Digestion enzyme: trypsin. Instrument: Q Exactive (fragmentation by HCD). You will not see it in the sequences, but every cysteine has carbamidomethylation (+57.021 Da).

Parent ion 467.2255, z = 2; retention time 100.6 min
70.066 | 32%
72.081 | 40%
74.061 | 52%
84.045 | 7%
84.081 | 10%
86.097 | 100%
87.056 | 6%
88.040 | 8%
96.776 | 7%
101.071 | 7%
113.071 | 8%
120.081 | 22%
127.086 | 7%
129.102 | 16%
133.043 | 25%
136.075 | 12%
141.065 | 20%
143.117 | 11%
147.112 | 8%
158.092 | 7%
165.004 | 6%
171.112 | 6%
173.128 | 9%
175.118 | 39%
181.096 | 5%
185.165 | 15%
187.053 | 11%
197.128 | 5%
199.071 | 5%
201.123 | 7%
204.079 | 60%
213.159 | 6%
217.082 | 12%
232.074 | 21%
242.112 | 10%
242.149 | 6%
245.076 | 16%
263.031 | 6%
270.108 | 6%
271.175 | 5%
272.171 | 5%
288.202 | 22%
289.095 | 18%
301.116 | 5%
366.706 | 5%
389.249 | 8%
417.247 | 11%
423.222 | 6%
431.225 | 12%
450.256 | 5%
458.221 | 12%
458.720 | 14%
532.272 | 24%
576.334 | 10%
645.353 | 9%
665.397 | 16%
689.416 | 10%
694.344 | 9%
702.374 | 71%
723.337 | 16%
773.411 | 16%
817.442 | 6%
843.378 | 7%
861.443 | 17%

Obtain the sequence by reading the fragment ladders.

The precursor ion (m/z 467.2255, charge 2+) has a neutral mass of 932.436 Da.

Start at 19.018 (water plus a proton) and follow the y series from the C-terminus:
y1 175.118: +156.100 = R
y2 288.202: +113.084 = L/I
y3 417.247: +129.045 = E
y4 532.272: +115.025 = D
y5 645.353: +113.081 = L/I
y6 702.374: +57.021 = G
y7 773.411: +71.037 = A
Going from the last y ion to the whole peptide (MH+): 160.03 = C(+57.02)

Start at 1.007 (a proton) and follow the b series from the N-terminus:
b2 232.074: +231.067 = maybe A + C(+57.02); order not shown
b3 289.095: +57.021 = G

So the match is CAGLDEIR, and its mass works out to 932.439 Da. Note that the steps do not separate L from I.

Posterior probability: 0.99
Assignments: 175.118 [y1+], 288.202 [y2+], 417.247 [y3+], 532.272 [y4+], 645.353 [y5+], 702.374 [y6+], 773.411 [y7+], 232.074 [b2+], 289.095 [b3+], 158.092 [y1-NH3+], 271.175 [y2-NH3+], 133.043 [a1+], 204.079 [a2+], 458.221 [prec-H2O++], 143.117 [internal GL-CO], 171.112 [internal GL], 217.082 [internal DE-CO], 242.149 [internal AGL], 245.076 [internal DE], 84.045 [immonium E-H2O], 86.097 [immonium L/I], 88.040 [immonium D], 458.720 [prec-H2O++ M+1]